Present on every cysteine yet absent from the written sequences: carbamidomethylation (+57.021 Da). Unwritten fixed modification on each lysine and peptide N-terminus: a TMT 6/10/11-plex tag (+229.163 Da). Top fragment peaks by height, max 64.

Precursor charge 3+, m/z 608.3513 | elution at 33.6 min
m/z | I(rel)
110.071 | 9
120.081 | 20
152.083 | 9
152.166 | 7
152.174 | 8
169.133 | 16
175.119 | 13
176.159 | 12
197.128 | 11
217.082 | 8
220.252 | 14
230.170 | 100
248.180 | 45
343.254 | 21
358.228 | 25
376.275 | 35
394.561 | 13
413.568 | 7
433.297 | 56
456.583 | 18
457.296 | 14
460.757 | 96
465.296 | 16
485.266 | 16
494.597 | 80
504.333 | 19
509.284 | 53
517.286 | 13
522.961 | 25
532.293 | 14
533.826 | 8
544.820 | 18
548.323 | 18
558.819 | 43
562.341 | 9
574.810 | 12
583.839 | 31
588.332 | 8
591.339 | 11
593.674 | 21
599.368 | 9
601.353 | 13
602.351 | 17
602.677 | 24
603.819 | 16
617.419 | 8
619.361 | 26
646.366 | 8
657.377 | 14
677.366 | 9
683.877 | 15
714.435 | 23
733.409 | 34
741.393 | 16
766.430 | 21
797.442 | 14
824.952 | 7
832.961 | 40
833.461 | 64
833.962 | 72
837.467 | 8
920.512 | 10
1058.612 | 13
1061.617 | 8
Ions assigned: nothing assigned
Peptide matches: unknown

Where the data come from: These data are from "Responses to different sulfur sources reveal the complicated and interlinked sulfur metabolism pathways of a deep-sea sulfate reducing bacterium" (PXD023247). The sample is from Oceanidesulfovibrio marinus. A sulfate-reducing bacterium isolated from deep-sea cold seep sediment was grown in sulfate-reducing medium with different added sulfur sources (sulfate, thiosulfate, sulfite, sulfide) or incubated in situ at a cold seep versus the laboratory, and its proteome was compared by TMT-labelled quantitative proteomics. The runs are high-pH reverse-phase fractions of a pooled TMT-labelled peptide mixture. Sample conditions: run type: fraction series; strain: CS1; material: cells. Protein cleavage by trypsin. Spectra from Q Exactive Plus, fragmentation method HCD.